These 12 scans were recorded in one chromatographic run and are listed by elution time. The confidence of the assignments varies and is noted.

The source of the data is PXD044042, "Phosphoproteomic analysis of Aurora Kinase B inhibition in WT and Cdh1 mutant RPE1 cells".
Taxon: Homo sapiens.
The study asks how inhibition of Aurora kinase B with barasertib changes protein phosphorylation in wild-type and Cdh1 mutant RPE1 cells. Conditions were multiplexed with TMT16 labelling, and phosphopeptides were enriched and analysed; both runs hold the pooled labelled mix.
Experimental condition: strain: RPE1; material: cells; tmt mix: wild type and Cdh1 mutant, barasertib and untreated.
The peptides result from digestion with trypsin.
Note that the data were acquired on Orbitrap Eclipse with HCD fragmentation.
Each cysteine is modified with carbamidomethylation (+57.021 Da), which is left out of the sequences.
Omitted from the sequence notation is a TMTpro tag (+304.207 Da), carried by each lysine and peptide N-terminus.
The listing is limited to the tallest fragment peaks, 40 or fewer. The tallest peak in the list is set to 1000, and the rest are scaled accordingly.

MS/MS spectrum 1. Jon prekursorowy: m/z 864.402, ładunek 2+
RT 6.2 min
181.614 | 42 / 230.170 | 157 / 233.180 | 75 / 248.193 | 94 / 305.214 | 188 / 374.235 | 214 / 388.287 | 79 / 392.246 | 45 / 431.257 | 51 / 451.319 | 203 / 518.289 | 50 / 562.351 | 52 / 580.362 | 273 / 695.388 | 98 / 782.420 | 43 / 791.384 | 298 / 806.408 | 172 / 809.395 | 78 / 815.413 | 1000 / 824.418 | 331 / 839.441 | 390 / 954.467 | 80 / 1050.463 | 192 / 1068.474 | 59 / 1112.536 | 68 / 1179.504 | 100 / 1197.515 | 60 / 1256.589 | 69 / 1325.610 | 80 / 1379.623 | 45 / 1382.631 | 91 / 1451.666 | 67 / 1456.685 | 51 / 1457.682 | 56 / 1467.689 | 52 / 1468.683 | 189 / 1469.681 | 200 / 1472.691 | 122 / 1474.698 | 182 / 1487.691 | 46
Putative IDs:
* S[+79.9663]GSGTDGSDEK [85%]
* SGS[+79.9663]GTDGSDEK [10%]
Positional isomers that this scan does not fully resolve.
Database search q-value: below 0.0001
What each peak is for the leading candidate:
| m/z | ion |
|---|---|
| 815.413 | precursor-H3PO4(2+) |
| 839.441 | y5 |
| 791.384 | b6-H3PO4 |
| 580.362 | y2 |
| 451.319 | y1 |
| 1050.463 | b9-H3PO4 |
| 305.214 | intact tag |
| 1179.504 | b10-H3PO4 |
| 695.388 | y3 |
| 954.467 | y6 |
| 1256.589 | y10 |
| 1112.536 | y8 |
| 562.351 | y2-H2O |
| 431.257 | b2-H3PO4 |
| 518.289 | b3-H3PO4 |
| 782.420 | y4 |

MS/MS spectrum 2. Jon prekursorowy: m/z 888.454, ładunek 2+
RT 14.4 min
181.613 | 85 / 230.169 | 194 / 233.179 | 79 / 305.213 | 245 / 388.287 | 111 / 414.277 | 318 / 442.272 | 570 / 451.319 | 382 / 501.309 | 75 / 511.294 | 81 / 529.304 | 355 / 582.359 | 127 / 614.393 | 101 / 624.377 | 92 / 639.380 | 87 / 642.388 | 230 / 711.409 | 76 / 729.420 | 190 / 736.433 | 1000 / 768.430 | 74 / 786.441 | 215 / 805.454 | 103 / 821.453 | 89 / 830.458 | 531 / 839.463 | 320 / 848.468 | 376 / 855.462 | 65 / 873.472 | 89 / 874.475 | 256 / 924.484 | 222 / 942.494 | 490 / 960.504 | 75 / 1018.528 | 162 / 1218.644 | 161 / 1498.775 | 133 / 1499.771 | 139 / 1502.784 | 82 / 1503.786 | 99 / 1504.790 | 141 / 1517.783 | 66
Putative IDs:
* HSLSGSS[+79.9663]PGMK [99%]
What each peak is:
| m/z | ion |
|---|---|
| 736.433 | y4 |
| 442.272 | b1 |
| 942.494 | b7-H3PO4 |
| 451.319 | y1 |
| 529.304 | b2 |
| 839.463 | precursor-H3PO4(2+) |
| 414.277 | a1 |
| 305.213 | intact tag |
| 642.388 | b3 |
| 786.441 | b5 |
| 729.420 | b4 |
| 582.359 | y2 |
| 805.454 | y5-H3PO4 |
| 614.393 | a3 |
| 624.377 | b3-H2O |
| 873.472 | b6 |
| 639.380 | y3 |
| 511.294 | b2-H2O |
| 711.409 | b4-H2O |
| 501.309 | a2 |
| 768.430 | b5-H2O |
| 855.462 | b6-H2O |

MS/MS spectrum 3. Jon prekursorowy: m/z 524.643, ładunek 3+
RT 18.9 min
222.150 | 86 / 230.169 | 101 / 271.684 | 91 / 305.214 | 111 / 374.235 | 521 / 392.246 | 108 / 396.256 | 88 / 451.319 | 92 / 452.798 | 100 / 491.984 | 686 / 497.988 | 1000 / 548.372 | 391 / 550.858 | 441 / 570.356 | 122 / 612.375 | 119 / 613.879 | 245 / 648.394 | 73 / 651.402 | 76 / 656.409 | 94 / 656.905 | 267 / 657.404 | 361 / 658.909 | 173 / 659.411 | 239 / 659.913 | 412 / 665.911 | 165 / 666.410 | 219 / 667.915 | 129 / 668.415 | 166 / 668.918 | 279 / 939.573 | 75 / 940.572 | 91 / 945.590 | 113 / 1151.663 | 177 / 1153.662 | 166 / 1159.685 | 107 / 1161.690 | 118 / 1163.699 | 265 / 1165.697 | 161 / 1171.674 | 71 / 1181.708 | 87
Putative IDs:
* S[+79.9663]PVKTVPR [90%]
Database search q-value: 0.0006
What each peak is:
| m/z | ion |
|---|---|
| 491.984 | precursor-H3PO4(3+) |
| 550.858 | y7(2+) |
| 570.356 | b3-H3PO4 |
| 305.214 | intact tag |
| 452.798 | y5(2+) |

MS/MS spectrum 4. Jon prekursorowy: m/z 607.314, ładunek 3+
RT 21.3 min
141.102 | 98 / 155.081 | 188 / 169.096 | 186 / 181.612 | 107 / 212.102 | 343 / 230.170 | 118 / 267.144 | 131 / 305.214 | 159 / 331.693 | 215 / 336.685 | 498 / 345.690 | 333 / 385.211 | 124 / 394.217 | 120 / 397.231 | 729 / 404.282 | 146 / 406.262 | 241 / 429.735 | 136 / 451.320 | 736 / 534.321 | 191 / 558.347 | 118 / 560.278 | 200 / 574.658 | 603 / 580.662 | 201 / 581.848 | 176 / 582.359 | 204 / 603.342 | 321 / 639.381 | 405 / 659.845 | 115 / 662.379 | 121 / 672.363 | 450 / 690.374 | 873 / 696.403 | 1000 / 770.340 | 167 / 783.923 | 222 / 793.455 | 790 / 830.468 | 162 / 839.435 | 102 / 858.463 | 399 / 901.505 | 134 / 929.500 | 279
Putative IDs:
* TQS[+79.9663]SPAAPGGMK [60%]
* TQSS[+79.9663]PAAPGGMK [35%]
Positional isomers that this scan does not fully resolve.
What each peak is for the leading candidate:
| m/z | ion |
|---|---|
| 696.403 | y4 |
| 690.374 | b4-H3PO4 |
| 793.455 | y5 |
| 451.320 | y1 |
| 397.231 | y5(2+) |
| 574.658 | precursor-H3PO4(3+) |
| 639.381 | y3 |
| 858.463 | b6-H3PO4 |
| 212.102 | int PGG |
| 603.342 | b3-H3PO4 |
| 929.500 | b7-H3PO4 |
| 406.262 | b1 |
| 582.359 | y2 |
| 534.321 | b2 |
| 155.081 | int PG |
| 169.096 | int PA |
| 770.340 | b4-H2O |
| 305.214 | intact tag |
| 141.102 | int PA-CO |

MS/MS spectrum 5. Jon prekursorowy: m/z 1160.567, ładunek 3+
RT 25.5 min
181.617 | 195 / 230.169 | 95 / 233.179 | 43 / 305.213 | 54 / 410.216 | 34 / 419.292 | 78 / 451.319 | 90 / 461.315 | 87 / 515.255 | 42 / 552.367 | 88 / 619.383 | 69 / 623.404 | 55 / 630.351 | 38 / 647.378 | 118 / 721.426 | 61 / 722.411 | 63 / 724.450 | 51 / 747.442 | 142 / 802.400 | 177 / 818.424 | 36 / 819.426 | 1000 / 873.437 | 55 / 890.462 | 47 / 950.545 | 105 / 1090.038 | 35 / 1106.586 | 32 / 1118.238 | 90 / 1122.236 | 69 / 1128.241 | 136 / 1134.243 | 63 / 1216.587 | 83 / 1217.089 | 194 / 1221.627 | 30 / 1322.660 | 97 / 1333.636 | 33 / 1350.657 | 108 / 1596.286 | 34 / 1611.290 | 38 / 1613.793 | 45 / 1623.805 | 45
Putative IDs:
* RGEGDAPFSEPGTTSTQRPSS[+79.9663]PETATK [80%]
* RGEGDAPFSEPGTTSTQRPS[+79.9663]SPETATK [10%]
Positional isomers that this scan does not fully resolve.
What each peak is for the leading candidate:
| m/z | ion |
|---|---|
| 819.426 | b5 |
| 1217.089 | b21-H3PO4(2+) isotope |
| 802.400 | b5-NH3 |
| 647.378 | b3 |
| 1350.657 | b10 |
| 950.545 | y6 |
| 1322.660 | a10 |
| 451.319 | y1 |
| 552.367 | y2 |
| 461.315 | b1 |
| 1216.587 | b21-H3PO4(2+) |
| 619.383 | a3 |
| 873.437 | b6-NH3 |
| 623.404 | y3 |
| 305.213 | intact tag |
| 724.450 | y4 |
| 890.462 | b6 |
| 630.351 | b3-NH3 |
| 1090.038 | b18(2+) |
| 410.216 | b5(2+) |
| 1333.636 | b10-NH3 |
| 1221.627 | b9 |

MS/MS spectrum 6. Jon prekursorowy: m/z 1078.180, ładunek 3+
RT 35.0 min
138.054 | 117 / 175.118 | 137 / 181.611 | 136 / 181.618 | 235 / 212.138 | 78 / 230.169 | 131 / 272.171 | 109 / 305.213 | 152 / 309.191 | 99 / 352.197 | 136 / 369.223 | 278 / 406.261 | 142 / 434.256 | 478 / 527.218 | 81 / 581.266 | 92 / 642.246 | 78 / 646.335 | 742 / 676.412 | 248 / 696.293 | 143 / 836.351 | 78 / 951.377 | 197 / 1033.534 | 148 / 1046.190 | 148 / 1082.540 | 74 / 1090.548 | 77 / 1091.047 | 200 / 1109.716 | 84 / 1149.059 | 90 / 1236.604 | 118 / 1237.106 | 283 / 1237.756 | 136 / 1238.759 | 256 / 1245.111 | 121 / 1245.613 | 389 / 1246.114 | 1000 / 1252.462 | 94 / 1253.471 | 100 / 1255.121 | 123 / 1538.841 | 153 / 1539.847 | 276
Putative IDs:
* EPDPPDDRDAS[+79.9663]DGEDEKPPLPPR [90%]
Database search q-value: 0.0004
What each peak is:
| m/z | ion |
|---|---|
| 646.335 | b3 |
| 434.256 | b1 |
| 369.223 | y3 |
| 1539.847 | y11 isotope |
| 676.412 | y6 |
| 1538.841 | y11 |
| 305.213 | intact tag |
| 696.293 | int PPDDRD |
| 406.261 | a1 |
| 175.118 | y1 |
| 352.197 | y3-NH3 |
| 1237.756 | y8 |
| 1245.111 | y20-H3PO4(2+) |
| 272.171 | y2 |
| 581.266 | int PPDDR |
| 1090.548 | y17-H3PO4(2+) |

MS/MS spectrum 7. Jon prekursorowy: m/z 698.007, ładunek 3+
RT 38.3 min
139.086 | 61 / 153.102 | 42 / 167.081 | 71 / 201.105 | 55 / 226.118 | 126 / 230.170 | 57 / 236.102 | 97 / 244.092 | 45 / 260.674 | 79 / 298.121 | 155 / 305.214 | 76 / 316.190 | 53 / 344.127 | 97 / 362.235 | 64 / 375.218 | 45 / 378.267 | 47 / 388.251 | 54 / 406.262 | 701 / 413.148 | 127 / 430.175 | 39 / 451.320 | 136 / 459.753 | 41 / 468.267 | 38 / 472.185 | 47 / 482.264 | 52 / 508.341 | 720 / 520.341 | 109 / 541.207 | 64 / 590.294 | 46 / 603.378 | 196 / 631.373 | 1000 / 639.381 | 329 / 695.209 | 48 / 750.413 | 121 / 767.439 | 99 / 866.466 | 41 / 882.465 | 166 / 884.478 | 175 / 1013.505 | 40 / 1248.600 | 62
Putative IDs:
* TPQPSS[+79.9663]PMDQMGK [90%]
* TPQPS[+79.9663]SPMDQMGK [10%]
Positional isomers that this scan does not fully resolve.
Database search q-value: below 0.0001
What each peak is for the leading candidate:
| m/z | ion |
|---|---|
| 631.373 | b3 |
| 508.341 | y2 |
| 406.262 | b1 |
| 639.381 | y3 |
| 603.378 | a3 |
| 884.478 | b6-H3PO4 |
| 882.465 | y5 |
| 451.320 | y1 |
| 226.118 | int PQ |
| 750.413 | y4-NH3 |
| 767.439 | y4 |
| 344.127 | int PMD |
| 305.214 | intact tag |
| 695.209 | int PSS[+79.9663]PMD |
| 378.267 | a1 |
| 472.185 | int PMDQ |
| 590.294 | y8-H3PO4(2+) |
| 244.092 | int DQ |
| 1013.505 | y6 |

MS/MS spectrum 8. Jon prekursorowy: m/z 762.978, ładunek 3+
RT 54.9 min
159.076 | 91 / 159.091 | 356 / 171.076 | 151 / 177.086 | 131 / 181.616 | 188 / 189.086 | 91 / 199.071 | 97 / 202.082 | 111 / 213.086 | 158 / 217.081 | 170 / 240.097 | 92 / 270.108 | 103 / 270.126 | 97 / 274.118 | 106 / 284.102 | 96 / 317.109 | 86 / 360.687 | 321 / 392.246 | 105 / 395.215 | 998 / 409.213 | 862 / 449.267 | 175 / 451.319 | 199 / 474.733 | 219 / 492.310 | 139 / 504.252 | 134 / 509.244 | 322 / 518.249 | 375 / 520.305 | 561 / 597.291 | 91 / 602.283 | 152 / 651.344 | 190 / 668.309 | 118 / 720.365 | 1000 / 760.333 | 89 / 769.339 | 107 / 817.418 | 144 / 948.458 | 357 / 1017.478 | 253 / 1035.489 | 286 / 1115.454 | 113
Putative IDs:
* SGAMS[+79.9663]PMSWNSDASTSEAS [99%]
What each peak is:
| m/z | ion |
|---|---|
| 720.365 | b5-H3PO4 |
| 520.305 | b3 |
| 948.458 | b7-H3PO4 |
| 159.091 | W immonium |
| 1035.489 | b8-H3PO4 |
| 651.344 | b4 |
| 449.267 | b2 |
| 817.418 | b6-H3PO4 |
| 492.310 | a3 |
| 177.086 | y2 |
| 1115.454 | b8-H2O |
| 392.246 | b1 |
| 159.076 | y2-H2O |
| 317.109 | int NSD |

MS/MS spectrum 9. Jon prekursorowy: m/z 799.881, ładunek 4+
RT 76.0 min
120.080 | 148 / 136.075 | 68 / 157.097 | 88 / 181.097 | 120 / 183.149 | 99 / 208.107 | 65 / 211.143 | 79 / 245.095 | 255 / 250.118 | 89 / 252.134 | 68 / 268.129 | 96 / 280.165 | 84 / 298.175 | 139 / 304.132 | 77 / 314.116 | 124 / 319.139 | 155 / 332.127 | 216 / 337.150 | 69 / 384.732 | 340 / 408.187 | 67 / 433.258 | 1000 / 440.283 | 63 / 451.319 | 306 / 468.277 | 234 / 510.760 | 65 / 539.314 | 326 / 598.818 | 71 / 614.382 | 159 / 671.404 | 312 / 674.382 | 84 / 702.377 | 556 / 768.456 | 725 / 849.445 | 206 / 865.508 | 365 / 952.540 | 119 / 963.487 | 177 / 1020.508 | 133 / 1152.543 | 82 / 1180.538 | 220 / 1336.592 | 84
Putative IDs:
* YAYFNGCSS[+79.9663]PTAPLSPM[+15.9949]SPPGYK [50%]
* YAYFNGCSSPTAPLS[+79.9663]PM[+15.9949]SPPGYK [30%]
* YAYFNGCS[+79.9663]SPTAPLSPM[+15.9949]SPPGYK [10%]
* YAYFNGCSSPT[+79.9663]APLSPM[+15.9949]SPPGYK [5%]
Positional isomers that this scan does not fully resolve.
What each peak is for the leading candidate:
| m/z | ion |
|---|---|
| 433.258 | y5(2+) |
| 768.456 | y4 |
| 702.377 | b3 |
| 865.508 | y5 |
| 384.732 | y4(2+) |
| 539.314 | b2 |
| 671.404 | y3 |
| 451.319 | y1 |
| 245.095 | int PM[+15.9949] |
| 468.277 | b1 |
| 1180.538 | b7 |
| 332.127 | int SPM[+15.9949] |
| 849.445 | b4 |
| 963.487 | b5 |
| 614.382 | y2 |
| 319.139 | int FNG |
| 120.080 | F immonium |
| 298.175 | int PLS |
| 1020.508 | b6 |
| 314.116 | int SPM[+15.9949]-H2O |
| 952.540 | y6 |
| 183.149 | int PL-CO |
| 1336.592 | b9-H3PO4 |
| 674.382 | a3 |
| 280.165 | int PLS-H2O |
| 1152.543 | a7 |
| 211.143 | int PL |
| 598.818 | y8(2+) |
| 136.075 | Y immonium |
| 252.134 | int PPG |
| 440.283 | a1 |

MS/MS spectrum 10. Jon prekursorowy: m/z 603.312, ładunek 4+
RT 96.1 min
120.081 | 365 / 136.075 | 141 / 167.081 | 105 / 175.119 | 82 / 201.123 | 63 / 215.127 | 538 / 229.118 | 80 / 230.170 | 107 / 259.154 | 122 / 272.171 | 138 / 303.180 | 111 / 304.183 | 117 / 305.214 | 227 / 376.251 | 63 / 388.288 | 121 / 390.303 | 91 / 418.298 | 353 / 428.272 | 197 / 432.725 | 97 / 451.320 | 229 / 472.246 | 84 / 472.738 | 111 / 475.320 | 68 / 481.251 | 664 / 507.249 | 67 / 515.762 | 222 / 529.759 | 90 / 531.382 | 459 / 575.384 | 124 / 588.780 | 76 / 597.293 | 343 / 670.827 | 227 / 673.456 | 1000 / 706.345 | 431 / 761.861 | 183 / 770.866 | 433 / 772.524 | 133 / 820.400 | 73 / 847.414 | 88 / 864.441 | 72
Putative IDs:
* LLAAVEAFYS[+79.9663]PPSHDRPR [99%]
What each peak is:
| m/z | ion |
|---|---|
| 673.456 | b4 |
| 481.251 | y8(2+) |
| 531.382 | b2 |
| 770.866 | y13-H3PO4(2+) |
| 706.345 | y12-H3PO4(2+) |
| 120.081 | F immonium |
| 418.298 | b1 |
| 597.293 | y10-H3PO4(2+) |
| 305.214 | intact tag |
| 670.827 | y11-H3PO4(2+) |
| 515.762 | y9-H3PO4(2+) |
| 428.272 | y3 |
| 136.075 | Y immonium |
| 272.171 | y2 |
| 772.524 | b5 |
| 472.738 | y8-NH3(2+) |
| 432.725 | y7(2+) |
| 390.303 | a1 |
| 847.414 | y7-NH3 |
| 472.246 | y8-H2O(2+) |
| 175.119 | y1 |
| 229.118 | int VE |
| 820.400 | y14-H3PO4(2+) |
| 864.441 | y7 |
| 201.123 | int VE-CO |

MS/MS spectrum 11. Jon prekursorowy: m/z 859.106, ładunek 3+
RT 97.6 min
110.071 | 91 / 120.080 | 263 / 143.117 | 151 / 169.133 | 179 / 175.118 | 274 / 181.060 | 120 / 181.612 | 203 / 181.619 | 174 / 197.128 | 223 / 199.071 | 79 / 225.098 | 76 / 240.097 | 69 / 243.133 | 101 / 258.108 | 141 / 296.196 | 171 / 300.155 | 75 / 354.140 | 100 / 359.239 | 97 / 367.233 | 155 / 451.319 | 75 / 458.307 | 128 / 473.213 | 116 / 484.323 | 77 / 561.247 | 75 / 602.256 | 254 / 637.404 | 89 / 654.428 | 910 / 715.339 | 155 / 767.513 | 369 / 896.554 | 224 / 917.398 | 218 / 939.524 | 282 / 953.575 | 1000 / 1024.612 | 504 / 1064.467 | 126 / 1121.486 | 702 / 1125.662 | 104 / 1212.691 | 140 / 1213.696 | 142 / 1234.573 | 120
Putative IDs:
* M[+15.9949]KEAGAETPSFY[+79.9663]SALLR [25%]
* M[+15.9949]KEAGAETPSFYS[+79.9663]ALLR [15%]
* M[+15.9949]KEAGAETPS[+79.9663]FYSALLR [10%]
* M[+15.9949]KEAGAET[+79.9663]PSFYSALLR [10%]
Positional isomers that this scan does not fully resolve.
What each peak is for the leading candidate:
| m/z | ion |
|---|---|
| 175.118 | y1 |
| 120.080 | F immonium |
| 1213.696 | b6 isotope |
| 1212.691 | b6 |
| 1234.573 | y10 |

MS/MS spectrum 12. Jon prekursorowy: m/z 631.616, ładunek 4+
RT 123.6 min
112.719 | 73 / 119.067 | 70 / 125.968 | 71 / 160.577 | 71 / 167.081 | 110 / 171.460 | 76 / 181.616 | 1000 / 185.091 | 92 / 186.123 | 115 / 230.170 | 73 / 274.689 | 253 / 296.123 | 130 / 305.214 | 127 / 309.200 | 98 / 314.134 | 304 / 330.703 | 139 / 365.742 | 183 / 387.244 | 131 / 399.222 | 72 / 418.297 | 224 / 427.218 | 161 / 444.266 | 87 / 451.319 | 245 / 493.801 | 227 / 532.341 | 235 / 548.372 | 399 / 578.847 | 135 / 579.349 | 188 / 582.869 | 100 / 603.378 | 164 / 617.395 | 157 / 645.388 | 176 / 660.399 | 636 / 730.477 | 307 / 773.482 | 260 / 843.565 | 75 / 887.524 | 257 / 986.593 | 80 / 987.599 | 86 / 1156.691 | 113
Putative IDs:
* INAGLNVIGIPSEIIS[+79.9663]PK [99%]
What each peak is:
| m/z | ion |
|---|---|
| 660.399 | b4 |
| 548.372 | y2 |
| 730.477 | y4-H3PO4 |
| 314.134 | int PSE |
| 773.482 | b5 |
| 887.524 | b6 |
| 274.689 | y2(2+) |
| 451.319 | y1 |
| 532.341 | b2 |
| 418.297 | b1 |
| 579.349 | y8-H3PO4(2+) isotope |
| 365.742 | y4-H3PO4(2+) |
| 603.378 | b3 |
| 427.218 | int IPSE |
| 617.395 | y3-H3PO4 |
| 578.847 | y8-H3PO4(2+) |
| 296.123 | int PSE-H2O |
| 305.214 | intact tag |
| 1156.691 | b9 |
| 167.081 | int PS-H2O |
| 309.200 | y3-H3PO4(2+) |
| 185.091 | int PS |
| 987.599 | b7 isotope |
| 986.593 | b7 |
| 843.565 | y5-H3PO4 |